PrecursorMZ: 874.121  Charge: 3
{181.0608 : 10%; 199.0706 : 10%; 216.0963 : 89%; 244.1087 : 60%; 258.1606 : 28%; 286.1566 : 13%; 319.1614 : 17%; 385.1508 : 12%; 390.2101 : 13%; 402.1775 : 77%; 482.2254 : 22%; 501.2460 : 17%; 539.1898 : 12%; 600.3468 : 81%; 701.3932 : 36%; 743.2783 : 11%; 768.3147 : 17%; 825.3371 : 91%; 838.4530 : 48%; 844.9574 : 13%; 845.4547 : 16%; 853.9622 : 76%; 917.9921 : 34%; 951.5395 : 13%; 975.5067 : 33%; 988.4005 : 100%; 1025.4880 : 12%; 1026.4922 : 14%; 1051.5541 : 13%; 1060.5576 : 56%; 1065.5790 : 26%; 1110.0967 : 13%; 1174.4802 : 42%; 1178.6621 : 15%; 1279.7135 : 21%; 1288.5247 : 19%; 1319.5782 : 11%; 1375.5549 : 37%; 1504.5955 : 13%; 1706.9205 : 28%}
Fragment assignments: 390.2101 = y3, 600.3468 = y5, 701.3932 = y6, 838.4530 = y7, 951.5395 = y8, 1065.5790 = y9, 1178.6621 = y10, 1279.7135 = y11, 1706.9205 = y15, 853.9622 = y15(2+), 917.9921 = y17(2+), 975.5067 = y18(2+), 1060.5576 = y20(2+), 1110.0967 = y21(2+), 216.0963 = b2, 402.1775 = b3, 501.2460 = b4, 844.9574 = y15-H2O(2+), 845.4547 = y15-NH3(2+), 1051.5541 = y20-H2O(2+), 199.0706 = b2-NH3, 385.1508 = b3-NH3, 258.1606 = int(WV-CO), 286.1566 = int(WV)
Peptide call: SQWVGIDGAPTTQTLNIHTPISQR
Est. probability: 99%
Mods: none
Bond coverage: 14 of 23
Likely interfering peptide: GWESNWYGGNDYGDK (2+, m/z 874.35): 244.1087 = b2, 319.1614 = y3, 482.2254 = y4, 768.3147 = y7, 825.3371 = y8, 988.4005 = y9, 1174.4802 = y10, 1288.5247 = y11, 1375.5549 = y12, 1504.5955 = y13

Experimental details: Source species: Maribacter sp. MAR_2009_72. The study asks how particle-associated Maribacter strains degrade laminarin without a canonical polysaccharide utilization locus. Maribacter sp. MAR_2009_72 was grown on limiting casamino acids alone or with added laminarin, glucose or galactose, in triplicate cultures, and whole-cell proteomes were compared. Cells pelleted, bead-beating lysis, short SDS-PAGE run, in-gel trypsin digestion, C18 desalting; EASY-nLC 1200 with self-packed C18 column, 85 min gradient, Q Exactive HF data-dependent top 15 acquisition, label-free quantification. Sample details: strain: MAR_2009_72 (DSM 29384); material: cells; medium: HaHa_100V with 0.3 g/L casamino acids; treatment: galactose; dose: 2 g/L; time: harvest at OD600 0.25. Enzyme: trypsin. Spectra from Q Exactive HF, fragmentation method HCD.